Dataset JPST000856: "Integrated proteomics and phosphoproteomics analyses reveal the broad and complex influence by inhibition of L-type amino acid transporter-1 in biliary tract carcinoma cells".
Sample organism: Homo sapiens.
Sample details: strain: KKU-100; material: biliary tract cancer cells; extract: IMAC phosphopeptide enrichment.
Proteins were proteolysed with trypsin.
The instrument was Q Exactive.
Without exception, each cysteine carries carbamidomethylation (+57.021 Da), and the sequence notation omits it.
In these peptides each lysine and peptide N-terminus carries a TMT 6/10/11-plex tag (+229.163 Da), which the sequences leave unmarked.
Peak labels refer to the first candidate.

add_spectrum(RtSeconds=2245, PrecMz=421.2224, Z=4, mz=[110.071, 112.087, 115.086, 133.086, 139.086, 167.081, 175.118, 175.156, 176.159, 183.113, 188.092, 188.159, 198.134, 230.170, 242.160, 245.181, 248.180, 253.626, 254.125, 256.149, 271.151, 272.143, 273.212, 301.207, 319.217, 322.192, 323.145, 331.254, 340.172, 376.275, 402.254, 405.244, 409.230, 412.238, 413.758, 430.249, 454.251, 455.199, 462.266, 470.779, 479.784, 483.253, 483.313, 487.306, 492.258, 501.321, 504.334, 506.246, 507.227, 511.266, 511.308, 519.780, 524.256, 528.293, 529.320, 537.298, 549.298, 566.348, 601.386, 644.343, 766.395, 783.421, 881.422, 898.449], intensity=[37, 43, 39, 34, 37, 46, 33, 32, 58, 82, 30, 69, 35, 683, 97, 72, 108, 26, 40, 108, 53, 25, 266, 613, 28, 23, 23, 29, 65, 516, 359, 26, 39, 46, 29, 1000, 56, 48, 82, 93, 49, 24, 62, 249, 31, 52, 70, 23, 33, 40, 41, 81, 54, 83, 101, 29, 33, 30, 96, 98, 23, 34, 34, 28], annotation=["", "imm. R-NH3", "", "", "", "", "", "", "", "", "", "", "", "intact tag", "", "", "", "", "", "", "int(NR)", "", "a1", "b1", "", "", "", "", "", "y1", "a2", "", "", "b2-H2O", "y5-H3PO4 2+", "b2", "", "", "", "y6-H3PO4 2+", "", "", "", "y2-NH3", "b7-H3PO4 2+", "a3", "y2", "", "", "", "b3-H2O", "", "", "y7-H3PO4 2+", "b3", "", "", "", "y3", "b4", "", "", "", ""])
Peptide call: AEVDNRS(ph)PQK
Confidence: 0.99
Mods: phosphorylation on S7
Chemical formula: C62[13C]8H119N18[15N]2O25P
Theoretical neutral mass: 1680.8602 Da
Precursor mass error: +0.2 ppm
Explained intensity: 69%
Bond coverage: 7 of 9
Species: Homo sapiens
Measured neutral mass: 1680.860 Da